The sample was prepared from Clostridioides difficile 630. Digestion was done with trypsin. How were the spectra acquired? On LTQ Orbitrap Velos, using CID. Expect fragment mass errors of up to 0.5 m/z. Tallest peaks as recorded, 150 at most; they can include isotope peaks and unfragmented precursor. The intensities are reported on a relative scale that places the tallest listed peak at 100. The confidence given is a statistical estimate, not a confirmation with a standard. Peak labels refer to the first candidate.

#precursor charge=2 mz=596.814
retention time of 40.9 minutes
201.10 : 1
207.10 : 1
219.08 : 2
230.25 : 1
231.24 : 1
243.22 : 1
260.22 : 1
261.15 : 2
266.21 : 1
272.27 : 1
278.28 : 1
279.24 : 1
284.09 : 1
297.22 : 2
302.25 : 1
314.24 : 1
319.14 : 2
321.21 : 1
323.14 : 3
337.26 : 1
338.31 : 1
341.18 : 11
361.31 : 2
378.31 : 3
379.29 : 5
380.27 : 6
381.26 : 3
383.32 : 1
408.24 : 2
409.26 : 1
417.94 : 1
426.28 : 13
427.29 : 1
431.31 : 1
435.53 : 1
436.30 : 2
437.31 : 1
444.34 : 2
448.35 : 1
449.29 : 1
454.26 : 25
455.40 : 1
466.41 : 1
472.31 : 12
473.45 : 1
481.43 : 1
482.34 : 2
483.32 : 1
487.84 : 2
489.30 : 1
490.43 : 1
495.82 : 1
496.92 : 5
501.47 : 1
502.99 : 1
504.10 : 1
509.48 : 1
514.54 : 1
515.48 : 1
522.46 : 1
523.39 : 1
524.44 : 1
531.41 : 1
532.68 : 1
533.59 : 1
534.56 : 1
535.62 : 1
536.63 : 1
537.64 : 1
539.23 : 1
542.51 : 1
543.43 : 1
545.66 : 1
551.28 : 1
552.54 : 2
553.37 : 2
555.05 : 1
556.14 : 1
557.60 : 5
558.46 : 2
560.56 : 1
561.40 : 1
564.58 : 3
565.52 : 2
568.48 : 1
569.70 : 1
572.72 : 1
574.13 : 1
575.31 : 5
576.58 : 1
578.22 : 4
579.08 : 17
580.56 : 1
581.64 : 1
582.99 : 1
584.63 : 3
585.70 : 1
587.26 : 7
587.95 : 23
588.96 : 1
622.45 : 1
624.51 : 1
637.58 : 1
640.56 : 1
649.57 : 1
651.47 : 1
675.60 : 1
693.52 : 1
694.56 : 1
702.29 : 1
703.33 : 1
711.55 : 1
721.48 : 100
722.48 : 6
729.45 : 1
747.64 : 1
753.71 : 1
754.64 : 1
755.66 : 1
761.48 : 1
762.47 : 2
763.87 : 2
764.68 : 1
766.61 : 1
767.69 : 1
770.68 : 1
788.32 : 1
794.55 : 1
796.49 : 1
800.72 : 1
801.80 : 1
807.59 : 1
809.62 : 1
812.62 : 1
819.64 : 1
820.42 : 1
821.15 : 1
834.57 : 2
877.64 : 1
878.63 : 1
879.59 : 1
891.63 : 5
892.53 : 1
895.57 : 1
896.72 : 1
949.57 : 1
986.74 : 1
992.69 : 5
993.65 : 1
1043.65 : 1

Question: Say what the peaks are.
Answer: y3 +SFK (381.26), y4 +T (482.34), y5 +A (553.37), y7 +PA (721.48), y8 +L (834.57), y9 +G (891.63), y10 +T (992.69), y10²⁺ (496.92), b5 (472.31), y10-H2O²⁺ (487.84), b4-H2O (341.18), b5-H2O (454.26), precursor-H2O²⁺ (587.95), b5-H2O isotope (455.40), b5 isotope (473.45), y4 isotope (483.32), y7 isotope (722.48), y9 isotope (892.53), y10 isotope (993.65)

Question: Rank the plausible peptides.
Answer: EATGLPAATSFK
Posterior probability: 99%

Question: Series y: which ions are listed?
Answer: y3, y4, y5, y7, y8, y9 and y10.

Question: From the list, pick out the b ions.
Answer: b5.

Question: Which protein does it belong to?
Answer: 5-aminoimidazole-4-carboxamide ribonucleotide transformylase (CD630_08410, Q18A34), residues 56 to 67.